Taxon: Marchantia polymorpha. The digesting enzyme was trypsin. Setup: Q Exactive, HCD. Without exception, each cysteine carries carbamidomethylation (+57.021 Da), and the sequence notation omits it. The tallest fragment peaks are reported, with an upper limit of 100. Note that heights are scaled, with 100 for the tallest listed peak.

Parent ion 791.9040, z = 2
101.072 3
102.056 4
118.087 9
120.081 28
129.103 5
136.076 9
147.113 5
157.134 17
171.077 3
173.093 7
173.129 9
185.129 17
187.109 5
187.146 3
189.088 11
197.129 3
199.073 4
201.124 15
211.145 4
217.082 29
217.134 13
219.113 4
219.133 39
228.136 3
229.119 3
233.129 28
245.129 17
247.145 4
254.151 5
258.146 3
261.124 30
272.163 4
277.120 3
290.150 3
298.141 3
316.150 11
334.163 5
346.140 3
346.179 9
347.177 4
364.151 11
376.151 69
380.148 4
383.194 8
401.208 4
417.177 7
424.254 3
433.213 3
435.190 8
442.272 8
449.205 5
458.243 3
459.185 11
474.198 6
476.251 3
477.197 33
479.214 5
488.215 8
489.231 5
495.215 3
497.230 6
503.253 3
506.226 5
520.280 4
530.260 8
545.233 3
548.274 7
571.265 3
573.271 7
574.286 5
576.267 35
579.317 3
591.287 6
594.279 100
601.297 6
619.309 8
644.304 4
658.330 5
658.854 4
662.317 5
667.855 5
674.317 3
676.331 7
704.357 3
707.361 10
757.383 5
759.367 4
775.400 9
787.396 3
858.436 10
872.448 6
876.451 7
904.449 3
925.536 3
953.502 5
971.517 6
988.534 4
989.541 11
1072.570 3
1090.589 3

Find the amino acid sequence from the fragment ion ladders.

The precursor, m/z 791.9040 with charge state 2+, has neutral mass 1581.793 Da.

y ions in order from the C-terminus, measured from water plus a proton (19.018):
y1 118.087: +99.069 = V
y2 219.133: +101.046 = T
y3 334.163: +115.030 = D
y4 497.230: +163.067 = Y
y5 594.279: +97.049 = P
y6 707.361: +113.082 = L/I
What is left from the last y ion to MH+: 875.44 = a gap that this step does not resolve

b ladder as read from the N-terminus, with a proton (1.007) as the base:
b2 185.129: +184.122 = perhaps A + L/I (order unknown)
b3 272.163: +87.034 = S
b4 401.208: +129.045 = E
b5 548.274: +147.066 = F
b6 619.309: +71.035 = A
b7 676.331: +57.022 = G
b8 775.400: +99.069 = V
b9 876.451: +101.051 = T
b10 989.541: +113.090 = L/I

Sequence with mass gaps: [gap 184.122]SEFAGVTLPYDTV. I and L are not distinguished.

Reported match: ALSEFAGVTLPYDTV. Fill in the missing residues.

184.122 = AL (calculated 184.121)
The peptide's calculated mass is 1581.793 Da.

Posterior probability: 99%
Ion assignments:
| m/z | ion |
|---|---|
| 594.28 | y_5 |
| 376.15 | int. PYD |
| 219.13 | y_2 |
| 576.27 | y_5-H2O |
| 477.20 | int. PYDT |
| 261.12 | int. PY |
| 217.08 | int. SE |
| 233.13 | int. PY-CO |
| 120.08 | F immonium |
| 185.13 | b_2 |
| 157.13 | a_2 |
| 201.12 | y_2-H2O |
| 316.15 | y_3-H2O |
| 989.54 | b_10 |
| 189.09 | int. SE-CO |
| 364.15 | int. SEF |
| 858.44 | b_9-H2O |
| 707.36 | y_6 |
| 136.08 | Y immonium |
| 775.40 | b_8 |
| 118.09 | y_1 |
| 619.31 | b_6 |
| 383.19 | b_4-H2O |
| 435.19 | int. SEFA |
| 530.26 | b_5-H2O |
| 876.45 | b_9 |
| 548.27 | b_5 |
| 676.33 | b_7 |
| 497.23 | y_4 |
| 601.30 | b_6-H2O |
| 971.52 | b_10-H2O |
| 254.15 | b_3-H2O |
| 757.38 | b_8-H2O |
| 479.21 | y_4-H2O |
| 334.16 | y_3 |
| 658.33 | b_7-H2O |
| 272.16 | b_3 |
| 380.15 | int. YDT |
| 401.21 | b_4 |
| 199.07 | int. SE-H2O |
| 102.06 | E immonium |
| 211.15 | int. LP |
| 219.11 | int. FA |
| 520.28 | a_5 |
| 228.14 | int. AGV |
| 258.15 | int. GVT |
| 346.14 | int. SEF-H2O |
| 277.12 | int. EF |